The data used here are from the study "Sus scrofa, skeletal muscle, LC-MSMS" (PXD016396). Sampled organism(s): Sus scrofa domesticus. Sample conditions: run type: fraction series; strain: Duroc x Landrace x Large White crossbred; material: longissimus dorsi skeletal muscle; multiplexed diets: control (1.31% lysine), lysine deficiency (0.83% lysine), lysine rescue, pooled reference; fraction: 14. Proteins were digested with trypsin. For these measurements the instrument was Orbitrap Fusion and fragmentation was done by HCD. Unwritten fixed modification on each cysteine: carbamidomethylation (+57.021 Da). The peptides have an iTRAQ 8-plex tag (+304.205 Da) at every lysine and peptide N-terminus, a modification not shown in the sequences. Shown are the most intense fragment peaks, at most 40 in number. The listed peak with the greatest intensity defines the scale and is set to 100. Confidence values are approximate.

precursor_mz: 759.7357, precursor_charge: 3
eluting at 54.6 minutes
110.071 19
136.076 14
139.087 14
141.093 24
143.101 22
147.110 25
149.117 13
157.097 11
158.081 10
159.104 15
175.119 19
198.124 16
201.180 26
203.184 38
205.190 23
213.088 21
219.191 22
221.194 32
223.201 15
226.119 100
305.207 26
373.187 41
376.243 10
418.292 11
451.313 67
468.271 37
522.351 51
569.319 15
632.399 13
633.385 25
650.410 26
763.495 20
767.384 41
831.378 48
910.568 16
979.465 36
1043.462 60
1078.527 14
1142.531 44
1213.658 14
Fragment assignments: 451.313 y1, 522.351 y2, 650.410 y3, 763.495 y4, 910.568 y5, 468.271 b1, 569.319 b2, 831.378 b4, 1043.462 b6, 1142.531 b7, 632.399 y3-H2O, 633.385 y3-NH3, 767.384 b4-CH4SO, 979.465 b6-CH4SO, 1078.527 b7-CH4SO, 373.187 int. PQF, 136.076 immonium Y
Sequence: YTM[Oxidation]DPDVPQFIQAK
Estimated probability: 0.99
PTMs: oxidation on M3; Theoretical neutral mass: 2276.1972 Da; Precursor mass error: -5.2 ppm; Intensity explained: 52%; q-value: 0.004; Order not fixed by the main ion series: M3-D4, P5-D6, P8-Q9